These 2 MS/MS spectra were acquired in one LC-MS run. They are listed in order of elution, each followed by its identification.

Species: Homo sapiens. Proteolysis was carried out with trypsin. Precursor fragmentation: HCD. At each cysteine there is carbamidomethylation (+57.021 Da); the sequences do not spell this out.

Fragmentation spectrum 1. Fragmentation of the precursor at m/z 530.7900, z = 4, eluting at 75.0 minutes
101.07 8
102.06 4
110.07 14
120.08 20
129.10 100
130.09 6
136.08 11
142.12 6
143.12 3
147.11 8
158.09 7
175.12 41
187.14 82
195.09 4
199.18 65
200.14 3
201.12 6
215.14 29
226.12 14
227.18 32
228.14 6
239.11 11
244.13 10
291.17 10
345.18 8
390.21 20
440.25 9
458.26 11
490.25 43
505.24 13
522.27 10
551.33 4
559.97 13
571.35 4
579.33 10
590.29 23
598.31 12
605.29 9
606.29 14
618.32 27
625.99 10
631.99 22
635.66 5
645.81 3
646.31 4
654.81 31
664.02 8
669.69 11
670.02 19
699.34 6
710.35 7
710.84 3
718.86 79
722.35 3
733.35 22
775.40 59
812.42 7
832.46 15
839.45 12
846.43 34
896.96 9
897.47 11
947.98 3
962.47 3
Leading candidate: ILTDKLKEAETRAEFAER
ID confidence: secure
Protein's organism: Homo sapiens | Neutral mass: 2119.131 Da | Order not shown by the fragments: A9-E10, T11-R12, A13-E14, F15-E17
Peak assignments:
175.12  y1+
522.27  y4+
722.35  y6+
490.25  y8++
590.29  y10++
654.81  y11++
718.86  y12++
775.40  y13++
839.45  y14++
559.97  y14+++
896.96  y15++
598.31  y15+++
631.99  y16+++
669.69  y17+++
227.18  b2+
571.35  b5+
158.09  y1-NH3+
505.24  y4-NH3+
962.47  y8-NH3+
645.81  y11-H2O++
710.35  y12-NH3++
199.18  a2+
187.14  int(LT-CO)
215.14  int(LT)
244.13  int(DK)
345.18  int(TDK)
458.26  int(LTDK)
102.06  E immonium
120.08  F immonium
646.31  y11-H2O++ isotope
670.02  y17+++ isotope

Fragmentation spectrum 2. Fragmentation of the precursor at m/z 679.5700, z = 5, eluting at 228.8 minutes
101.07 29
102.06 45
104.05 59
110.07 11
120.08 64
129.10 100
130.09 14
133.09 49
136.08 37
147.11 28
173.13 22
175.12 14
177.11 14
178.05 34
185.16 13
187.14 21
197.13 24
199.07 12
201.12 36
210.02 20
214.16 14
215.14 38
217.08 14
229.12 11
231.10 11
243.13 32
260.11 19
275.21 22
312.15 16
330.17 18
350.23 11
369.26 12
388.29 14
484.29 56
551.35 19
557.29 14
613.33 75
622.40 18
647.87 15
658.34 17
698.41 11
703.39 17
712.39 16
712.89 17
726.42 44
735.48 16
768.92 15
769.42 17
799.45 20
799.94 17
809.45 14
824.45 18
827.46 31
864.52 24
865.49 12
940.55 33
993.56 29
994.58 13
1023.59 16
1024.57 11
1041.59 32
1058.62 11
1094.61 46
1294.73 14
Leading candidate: RVLDELTLTKADLEMQIESLTEELAYLKK with an M+1 precursor
ID confidence: probable
Protein's organism: Homo sapiens | Neutral mass: 3392.814 Da (M+1 peak) | Order not shown by the fragments: R1-L3, K10-E14, M15-Q16, S19-L20
Peak assignments:
147.11  y1+
275.21  y2+
388.29  y3+
551.35  y4+
622.40  y5+
735.48  y6+
864.52  y7+
993.56  y8+
1094.61  y9+
1294.73  y11+
647.87  y11++
712.39  y12++
768.92  y13++
369.26  b3+
484.29  b4+
613.33  b5+
726.42  b6+
827.46  b7+
940.55  b8+
1041.59  b9+
799.45  b14++
129.10  y1-H2O+
130.09  y1-NH3+
703.39  y12-H2O++
824.45  y14-NH3++
120.08  b2-NH3++
809.45  b7-H2O+
1023.59  b9-H2O+
1024.57  b9-NH3+
173.13  int(SL-CO)
187.14  int(LT-CO)
197.13  int(LT-H2O)
199.07  int(ES-H2O)
201.12  int(SL)
215.14  int(LT)
217.08  int(ES)
229.12  int(LD)
231.10  int(TE)
243.13  int(EL)
260.11  int(MQ)
312.15  int(IES-H2O)
330.17  int(IES)
101.07  Q immonium
102.06  E immonium
104.05  M immonium
136.08  Y immonium
712.89  y12++ isotope
769.42  y13++ isotope